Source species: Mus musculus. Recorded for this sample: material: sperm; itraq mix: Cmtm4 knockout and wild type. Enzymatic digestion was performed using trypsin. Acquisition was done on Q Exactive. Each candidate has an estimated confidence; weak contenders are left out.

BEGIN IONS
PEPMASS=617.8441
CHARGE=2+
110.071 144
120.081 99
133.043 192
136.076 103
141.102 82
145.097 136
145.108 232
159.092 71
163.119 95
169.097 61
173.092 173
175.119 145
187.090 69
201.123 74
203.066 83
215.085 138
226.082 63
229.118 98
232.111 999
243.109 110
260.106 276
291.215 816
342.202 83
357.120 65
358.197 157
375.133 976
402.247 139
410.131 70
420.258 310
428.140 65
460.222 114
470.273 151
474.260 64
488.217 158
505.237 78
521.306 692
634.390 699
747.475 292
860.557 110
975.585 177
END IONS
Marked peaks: 232.11 = a2, 375.13 = b3, 291.22 = y1, 634.39 = y4, 521.31 = y3, 420.26 = y2, 747.48 = y5, 260.11 = b2, 145.11 = cleaved tag, 133.04 = a1, 975.59 = y7, 488.22 = b4, 402.25 = y2-H2O, 460.22 = a4, 860.56 = y6, 229.12 = DL internal, 342.20 = DLI internal, 201.12 = DL-CO internal, 357.12 = b3-H2O
Putative IDs:
- C[Carbamidomethyl]VDLIITEK[iTRAQ4plex] - 99%
PTMs: carbamidomethylation on C1 and an iTRAQ 4-plex tag on K9 | Elemental formula: C51[13C]3H95N12[15N]O17S | Calculated mass: 1233.6761 Da | Share of listed intensity explained: 75% | Stretches of unproven order: C1-V2